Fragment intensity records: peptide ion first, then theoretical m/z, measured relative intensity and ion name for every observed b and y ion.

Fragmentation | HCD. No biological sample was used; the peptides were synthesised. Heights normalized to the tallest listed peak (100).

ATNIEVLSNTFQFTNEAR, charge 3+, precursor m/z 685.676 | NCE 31
173.092	16	b2
175.119	28	y1
188.103	5	y3^2+
245.124	6	y4^2+
246.156	22	y2
287.135	45	b3
369.182	1	y6^2+
375.199	23	y3
400.219	22	b4
433.212	13	y7^2+
489.242	24	y4
506.746	3	y8^2+
529.262	34	b5
590.289	71	y5
628.330	24	b6
714.349	3	y12^2+
737.358	89	y6
741.414	6	b7
828.446	2	b8
865.416	100	y7
1012.485	37	y8
1043.537	4	b10
1113.532	8	y9
1227.575	3	y10
1314.607	11	y11
1427.691	4	y12

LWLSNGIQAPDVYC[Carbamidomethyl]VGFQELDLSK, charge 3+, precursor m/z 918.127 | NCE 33
147.113	82	y1
234.145	40	y2
300.171	42	b2
347.229	22	y3
462.256	21	y4
704.383	31	y6
832.441	33	y7
1036.531	100	y9
1135.599	42	y10
1295.630	68	y11

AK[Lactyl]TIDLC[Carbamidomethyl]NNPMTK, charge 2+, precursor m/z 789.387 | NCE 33
147.113	15	y1
248.160	21	y2
272.160	100	b2
373.208	70	b3
379.201	6	y3
476.254	89	y4
590.297	22	y5
601.319	4	b5
704.340	24	y6

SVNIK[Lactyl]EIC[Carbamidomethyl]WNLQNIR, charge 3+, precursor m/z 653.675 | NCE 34
175.119	67	y1
187.108	28	b2
288.203	22	y2
301.151	54	b3
402.246	36	y3
414.235	21	b4
530.305	93	y4
614.351	22	b5
643.389	70	y5
743.393	26	b6
757.432	100	y6
856.477	10	b7
943.511	75	y7

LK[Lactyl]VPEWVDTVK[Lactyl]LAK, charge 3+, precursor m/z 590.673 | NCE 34
147.113	52	y1
218.150	36	y2
314.207	64	b2
331.234	17	y3
413.276	74	b3
531.350	31	y4
630.419	16	y5
639.371	26	b5
731.466	29	y6
825.451	30	b6
846.493	100	y7
945.562	14	y8